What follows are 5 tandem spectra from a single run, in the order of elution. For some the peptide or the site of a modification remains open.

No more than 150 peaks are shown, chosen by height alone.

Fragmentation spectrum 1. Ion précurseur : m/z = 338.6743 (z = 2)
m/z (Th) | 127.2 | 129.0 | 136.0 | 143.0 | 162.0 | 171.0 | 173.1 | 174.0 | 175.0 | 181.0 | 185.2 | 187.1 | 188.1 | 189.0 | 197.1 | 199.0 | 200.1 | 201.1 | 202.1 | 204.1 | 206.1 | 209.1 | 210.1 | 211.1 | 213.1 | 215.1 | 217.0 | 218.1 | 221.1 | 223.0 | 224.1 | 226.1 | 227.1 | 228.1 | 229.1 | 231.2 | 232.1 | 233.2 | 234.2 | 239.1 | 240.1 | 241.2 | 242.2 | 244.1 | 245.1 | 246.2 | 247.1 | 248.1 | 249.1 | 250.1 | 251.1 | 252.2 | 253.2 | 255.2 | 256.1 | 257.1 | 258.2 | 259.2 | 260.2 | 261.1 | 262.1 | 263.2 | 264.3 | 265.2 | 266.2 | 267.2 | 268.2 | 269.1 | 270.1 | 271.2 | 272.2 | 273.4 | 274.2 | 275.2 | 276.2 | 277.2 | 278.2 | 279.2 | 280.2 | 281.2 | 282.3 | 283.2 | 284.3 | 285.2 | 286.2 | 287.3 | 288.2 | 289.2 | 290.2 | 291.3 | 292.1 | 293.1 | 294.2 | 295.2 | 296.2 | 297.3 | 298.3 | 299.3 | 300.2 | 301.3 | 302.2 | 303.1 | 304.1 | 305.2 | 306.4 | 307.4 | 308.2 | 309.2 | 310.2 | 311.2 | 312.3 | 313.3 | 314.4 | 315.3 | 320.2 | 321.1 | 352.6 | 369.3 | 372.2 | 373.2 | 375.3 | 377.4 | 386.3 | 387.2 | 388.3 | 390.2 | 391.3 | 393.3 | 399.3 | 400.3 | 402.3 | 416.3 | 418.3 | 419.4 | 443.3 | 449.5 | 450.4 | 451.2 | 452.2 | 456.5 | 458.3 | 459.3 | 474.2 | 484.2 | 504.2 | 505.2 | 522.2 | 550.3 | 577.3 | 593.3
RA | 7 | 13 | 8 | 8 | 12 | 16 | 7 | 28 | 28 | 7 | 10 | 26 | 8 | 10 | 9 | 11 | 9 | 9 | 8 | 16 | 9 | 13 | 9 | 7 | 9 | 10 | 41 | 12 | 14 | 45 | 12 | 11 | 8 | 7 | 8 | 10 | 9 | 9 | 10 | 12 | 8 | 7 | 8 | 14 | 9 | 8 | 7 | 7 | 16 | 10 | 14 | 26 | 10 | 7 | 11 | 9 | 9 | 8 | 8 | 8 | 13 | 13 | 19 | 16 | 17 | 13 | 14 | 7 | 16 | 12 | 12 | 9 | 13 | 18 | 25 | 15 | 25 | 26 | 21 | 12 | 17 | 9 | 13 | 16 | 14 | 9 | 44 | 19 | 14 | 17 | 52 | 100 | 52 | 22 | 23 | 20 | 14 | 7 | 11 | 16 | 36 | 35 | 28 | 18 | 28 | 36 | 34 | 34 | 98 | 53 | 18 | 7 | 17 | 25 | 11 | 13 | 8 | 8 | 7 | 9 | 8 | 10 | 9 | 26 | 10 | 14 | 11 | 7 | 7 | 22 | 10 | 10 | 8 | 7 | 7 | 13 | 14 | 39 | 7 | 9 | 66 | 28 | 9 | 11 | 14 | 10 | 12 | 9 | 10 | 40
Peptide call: no reliable match
Precursor neutral mass: 675.334 Da

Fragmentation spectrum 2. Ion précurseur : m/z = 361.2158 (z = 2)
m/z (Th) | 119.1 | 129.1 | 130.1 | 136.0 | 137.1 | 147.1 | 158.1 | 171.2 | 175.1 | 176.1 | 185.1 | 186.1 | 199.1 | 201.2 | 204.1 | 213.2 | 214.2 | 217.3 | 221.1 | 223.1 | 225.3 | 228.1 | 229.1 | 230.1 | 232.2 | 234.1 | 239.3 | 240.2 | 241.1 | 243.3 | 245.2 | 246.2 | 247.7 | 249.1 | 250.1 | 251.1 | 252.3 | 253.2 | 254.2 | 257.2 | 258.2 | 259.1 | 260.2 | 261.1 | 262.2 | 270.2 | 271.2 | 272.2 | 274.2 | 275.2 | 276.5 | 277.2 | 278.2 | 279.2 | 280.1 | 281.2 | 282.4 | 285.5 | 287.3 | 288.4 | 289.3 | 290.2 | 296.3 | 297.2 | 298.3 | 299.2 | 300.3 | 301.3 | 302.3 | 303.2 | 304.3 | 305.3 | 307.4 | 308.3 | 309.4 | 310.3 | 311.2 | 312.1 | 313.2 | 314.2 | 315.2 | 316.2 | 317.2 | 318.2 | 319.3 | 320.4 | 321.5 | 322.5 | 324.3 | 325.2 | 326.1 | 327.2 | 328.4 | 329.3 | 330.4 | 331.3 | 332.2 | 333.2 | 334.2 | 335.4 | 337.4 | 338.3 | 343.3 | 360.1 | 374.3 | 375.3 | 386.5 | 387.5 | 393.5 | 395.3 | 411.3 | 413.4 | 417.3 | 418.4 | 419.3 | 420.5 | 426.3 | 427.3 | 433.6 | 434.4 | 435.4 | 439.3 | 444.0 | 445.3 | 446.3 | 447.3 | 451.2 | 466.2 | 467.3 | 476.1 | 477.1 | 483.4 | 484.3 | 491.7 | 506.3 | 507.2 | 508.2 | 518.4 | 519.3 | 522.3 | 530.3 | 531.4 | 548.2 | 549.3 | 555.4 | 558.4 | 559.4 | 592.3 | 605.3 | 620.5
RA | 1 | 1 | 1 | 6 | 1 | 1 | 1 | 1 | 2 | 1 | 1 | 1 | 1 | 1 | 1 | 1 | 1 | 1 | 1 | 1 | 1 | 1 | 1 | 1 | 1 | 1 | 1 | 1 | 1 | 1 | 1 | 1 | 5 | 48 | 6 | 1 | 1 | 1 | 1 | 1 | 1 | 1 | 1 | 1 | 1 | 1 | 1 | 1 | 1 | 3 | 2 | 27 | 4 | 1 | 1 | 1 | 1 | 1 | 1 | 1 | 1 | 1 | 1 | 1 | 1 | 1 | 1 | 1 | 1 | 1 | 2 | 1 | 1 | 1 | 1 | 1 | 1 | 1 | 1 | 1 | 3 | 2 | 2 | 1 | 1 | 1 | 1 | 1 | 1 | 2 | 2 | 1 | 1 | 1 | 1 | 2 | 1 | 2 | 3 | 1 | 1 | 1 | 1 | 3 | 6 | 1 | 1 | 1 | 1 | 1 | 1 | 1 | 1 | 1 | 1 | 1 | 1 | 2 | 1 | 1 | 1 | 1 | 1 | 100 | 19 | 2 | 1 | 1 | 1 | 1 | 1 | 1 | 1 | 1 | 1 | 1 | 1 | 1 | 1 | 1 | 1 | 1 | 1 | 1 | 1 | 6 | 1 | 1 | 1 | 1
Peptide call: YLAVAGK (0.65)
Precursor neutral mass: 720.417 Da
Peak labels:
- 249.1: a2
- 275.2: y3
- 277.2: b2
- 374.3: y4
- 375.3: y4 M+1
- 445.3: y5
- 446.3: y5 M+1
- 558.4: y6
- 559.4: y6 M+1

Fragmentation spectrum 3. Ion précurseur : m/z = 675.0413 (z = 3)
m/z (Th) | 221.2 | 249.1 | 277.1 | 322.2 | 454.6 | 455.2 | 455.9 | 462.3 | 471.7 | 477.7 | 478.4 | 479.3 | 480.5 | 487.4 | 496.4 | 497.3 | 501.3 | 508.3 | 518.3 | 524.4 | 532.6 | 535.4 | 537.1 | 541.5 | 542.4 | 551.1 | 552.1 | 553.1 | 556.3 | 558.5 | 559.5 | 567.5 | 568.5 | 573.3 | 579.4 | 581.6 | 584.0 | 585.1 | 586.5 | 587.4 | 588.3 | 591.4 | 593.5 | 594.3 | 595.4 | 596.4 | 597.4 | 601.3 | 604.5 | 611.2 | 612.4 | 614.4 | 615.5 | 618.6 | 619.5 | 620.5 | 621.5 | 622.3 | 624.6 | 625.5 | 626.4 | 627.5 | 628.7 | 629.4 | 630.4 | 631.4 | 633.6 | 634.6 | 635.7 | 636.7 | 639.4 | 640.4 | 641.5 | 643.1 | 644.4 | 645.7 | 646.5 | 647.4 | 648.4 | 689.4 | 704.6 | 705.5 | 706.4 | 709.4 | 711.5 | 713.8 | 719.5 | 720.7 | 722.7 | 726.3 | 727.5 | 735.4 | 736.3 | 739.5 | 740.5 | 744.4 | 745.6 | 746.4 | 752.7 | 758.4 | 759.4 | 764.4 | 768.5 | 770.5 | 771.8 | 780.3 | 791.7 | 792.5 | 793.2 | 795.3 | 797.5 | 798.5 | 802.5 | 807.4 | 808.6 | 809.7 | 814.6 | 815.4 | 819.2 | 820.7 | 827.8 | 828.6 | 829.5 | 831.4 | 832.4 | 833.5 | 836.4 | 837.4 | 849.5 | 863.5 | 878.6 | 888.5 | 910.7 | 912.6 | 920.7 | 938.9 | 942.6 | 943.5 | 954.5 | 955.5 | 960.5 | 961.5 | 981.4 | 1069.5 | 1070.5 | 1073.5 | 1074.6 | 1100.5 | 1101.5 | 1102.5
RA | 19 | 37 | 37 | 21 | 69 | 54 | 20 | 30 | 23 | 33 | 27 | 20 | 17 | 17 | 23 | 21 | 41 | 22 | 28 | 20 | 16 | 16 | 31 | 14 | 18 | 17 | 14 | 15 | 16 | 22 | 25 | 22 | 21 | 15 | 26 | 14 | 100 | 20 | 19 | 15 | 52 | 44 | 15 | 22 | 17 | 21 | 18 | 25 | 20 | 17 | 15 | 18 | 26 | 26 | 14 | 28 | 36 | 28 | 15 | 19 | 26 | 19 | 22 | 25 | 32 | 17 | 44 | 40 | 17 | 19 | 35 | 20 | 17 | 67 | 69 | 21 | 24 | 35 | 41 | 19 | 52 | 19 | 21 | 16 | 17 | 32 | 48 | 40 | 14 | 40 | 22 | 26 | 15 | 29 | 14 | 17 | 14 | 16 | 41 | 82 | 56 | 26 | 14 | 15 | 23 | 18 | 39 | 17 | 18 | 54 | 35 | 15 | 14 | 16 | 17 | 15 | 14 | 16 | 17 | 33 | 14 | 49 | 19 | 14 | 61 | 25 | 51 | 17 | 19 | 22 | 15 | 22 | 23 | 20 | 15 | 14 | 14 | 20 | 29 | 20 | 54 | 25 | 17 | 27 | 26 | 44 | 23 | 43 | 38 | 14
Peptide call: LAGAALELSQDPVSSPVLQK (0.85)
Error: +1.2 ppm
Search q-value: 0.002
From protein: Pumilio/PUF RNA binding protein 7 (TCDM_05087, V5DFW5)
Position in protein: 396-415
Precursor neutral mass: 2022.102 Da
Residues the ladder does not order: L1-A5, L6-E7, S9-P12, S14-P16, V17-K20
Peak labels:
- 487.4: y4
- 535.4: y10²⁺ or b11²⁺
- 584.0: b12²⁺
- 626.4: b7
- 633.6: b13²⁺
- 643.1: y12²⁺
- 739.5: b8
- 740.5: b8 M+1
- 758.4: y7
- 820.7: y15²⁺
- 954.5: y9 or b10
- 1069.5: y10 or b11

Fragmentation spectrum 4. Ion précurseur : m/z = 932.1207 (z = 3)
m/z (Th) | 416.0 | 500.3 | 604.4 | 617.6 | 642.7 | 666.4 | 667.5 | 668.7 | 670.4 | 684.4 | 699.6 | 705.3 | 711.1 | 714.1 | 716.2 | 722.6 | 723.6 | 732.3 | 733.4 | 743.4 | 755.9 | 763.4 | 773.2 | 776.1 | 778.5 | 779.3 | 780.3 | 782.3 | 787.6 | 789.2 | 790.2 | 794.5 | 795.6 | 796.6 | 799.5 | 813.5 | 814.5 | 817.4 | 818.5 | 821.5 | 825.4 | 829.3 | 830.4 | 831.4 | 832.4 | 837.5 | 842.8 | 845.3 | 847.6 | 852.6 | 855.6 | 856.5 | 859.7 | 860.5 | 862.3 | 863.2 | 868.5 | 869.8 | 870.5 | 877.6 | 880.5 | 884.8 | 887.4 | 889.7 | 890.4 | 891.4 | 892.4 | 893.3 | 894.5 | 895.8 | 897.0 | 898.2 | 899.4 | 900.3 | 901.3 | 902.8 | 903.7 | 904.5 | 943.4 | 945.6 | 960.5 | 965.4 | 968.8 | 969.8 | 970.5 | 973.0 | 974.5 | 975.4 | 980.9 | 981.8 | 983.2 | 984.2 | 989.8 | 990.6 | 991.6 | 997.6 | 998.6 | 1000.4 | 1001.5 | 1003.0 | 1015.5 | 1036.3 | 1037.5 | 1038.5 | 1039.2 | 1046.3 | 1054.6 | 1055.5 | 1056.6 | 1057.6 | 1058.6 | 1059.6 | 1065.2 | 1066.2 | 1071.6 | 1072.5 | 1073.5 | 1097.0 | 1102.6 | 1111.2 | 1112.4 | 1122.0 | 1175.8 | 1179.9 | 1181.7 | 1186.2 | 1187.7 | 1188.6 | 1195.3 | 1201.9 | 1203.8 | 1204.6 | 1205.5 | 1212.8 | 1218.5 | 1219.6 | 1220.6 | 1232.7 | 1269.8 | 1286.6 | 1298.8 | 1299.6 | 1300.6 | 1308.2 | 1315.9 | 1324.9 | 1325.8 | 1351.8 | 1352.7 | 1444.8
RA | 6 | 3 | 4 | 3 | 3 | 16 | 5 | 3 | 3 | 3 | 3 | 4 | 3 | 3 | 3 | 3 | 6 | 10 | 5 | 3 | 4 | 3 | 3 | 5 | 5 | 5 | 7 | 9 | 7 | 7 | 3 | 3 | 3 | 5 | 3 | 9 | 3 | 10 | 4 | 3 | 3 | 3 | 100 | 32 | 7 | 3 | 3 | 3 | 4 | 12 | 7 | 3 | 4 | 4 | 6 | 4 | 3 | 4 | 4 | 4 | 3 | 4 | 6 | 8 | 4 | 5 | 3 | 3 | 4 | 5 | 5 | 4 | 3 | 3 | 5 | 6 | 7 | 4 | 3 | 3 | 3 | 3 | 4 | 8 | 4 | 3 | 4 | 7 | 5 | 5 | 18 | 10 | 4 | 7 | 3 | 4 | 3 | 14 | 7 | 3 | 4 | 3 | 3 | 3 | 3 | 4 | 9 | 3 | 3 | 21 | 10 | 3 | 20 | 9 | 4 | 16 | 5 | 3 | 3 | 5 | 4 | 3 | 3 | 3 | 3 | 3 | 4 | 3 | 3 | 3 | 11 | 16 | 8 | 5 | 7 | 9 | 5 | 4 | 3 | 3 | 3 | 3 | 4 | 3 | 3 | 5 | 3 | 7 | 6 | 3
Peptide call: no reliable match
Precursor neutral mass: 2793.340 Da

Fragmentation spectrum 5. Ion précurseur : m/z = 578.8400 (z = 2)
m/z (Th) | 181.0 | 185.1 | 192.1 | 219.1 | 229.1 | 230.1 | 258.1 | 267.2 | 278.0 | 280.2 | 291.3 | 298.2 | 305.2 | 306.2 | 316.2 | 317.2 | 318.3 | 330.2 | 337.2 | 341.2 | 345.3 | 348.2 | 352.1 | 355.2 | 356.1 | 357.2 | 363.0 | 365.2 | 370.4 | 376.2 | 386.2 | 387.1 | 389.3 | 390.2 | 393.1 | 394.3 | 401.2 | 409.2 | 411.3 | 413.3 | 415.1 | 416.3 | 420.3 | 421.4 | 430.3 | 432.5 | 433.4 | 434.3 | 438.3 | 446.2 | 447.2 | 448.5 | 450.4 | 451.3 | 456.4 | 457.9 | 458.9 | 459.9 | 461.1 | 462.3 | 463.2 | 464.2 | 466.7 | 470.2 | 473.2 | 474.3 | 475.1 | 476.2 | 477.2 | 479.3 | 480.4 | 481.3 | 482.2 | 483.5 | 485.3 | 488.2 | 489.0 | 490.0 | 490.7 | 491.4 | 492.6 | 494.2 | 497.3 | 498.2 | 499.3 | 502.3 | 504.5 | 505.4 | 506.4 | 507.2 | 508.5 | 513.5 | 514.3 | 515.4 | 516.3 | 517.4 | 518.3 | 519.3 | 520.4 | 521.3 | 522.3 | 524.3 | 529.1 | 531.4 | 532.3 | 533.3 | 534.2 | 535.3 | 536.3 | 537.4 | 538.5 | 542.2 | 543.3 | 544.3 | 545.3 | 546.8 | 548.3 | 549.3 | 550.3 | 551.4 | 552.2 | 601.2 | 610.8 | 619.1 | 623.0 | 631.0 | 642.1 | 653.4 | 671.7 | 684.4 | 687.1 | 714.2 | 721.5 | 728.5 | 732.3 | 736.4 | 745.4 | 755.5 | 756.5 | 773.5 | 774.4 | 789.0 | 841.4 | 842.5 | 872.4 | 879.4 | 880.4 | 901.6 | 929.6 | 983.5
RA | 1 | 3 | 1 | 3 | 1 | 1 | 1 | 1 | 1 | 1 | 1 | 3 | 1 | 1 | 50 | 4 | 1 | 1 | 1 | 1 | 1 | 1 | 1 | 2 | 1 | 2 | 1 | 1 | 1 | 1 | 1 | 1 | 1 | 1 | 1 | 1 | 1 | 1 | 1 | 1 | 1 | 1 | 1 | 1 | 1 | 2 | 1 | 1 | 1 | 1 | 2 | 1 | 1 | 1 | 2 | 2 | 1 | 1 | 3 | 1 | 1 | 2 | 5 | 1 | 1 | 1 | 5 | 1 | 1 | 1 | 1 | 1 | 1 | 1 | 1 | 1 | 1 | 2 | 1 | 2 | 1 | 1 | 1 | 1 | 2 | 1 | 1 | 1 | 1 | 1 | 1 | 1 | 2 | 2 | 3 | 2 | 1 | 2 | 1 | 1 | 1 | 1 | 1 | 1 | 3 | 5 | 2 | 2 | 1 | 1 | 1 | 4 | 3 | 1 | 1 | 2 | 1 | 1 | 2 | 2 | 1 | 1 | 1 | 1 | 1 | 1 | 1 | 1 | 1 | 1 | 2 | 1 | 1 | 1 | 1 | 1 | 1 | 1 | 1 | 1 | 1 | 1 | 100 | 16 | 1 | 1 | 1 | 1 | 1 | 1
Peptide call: [Gln->pyro-Glu]-QIPVLHGLPSL (0.30)
Precursor neutral mass: 1155.665 Da
Peak labels:
- 219.1: y2
- 298.2: y3-H2O
- 316.2: y3
- 457.9: y9-H2O²⁺
- 466.7: y9²⁺
- 516.3: b5-H2O
- 841.4: b8
- 842.5: b8 M+1

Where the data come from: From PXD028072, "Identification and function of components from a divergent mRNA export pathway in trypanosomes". organism=Trypanosoma cruzi Dm28c. Conditions of this sample: strain: Dm28c; treatment: pull-down bait TcSub2. The peptides result from digestion with trypsin. MS/MS acquired on LTQ Orbitrap XL ETD. Fragments were measured at unit resolution, so match them within 0.5 m/z.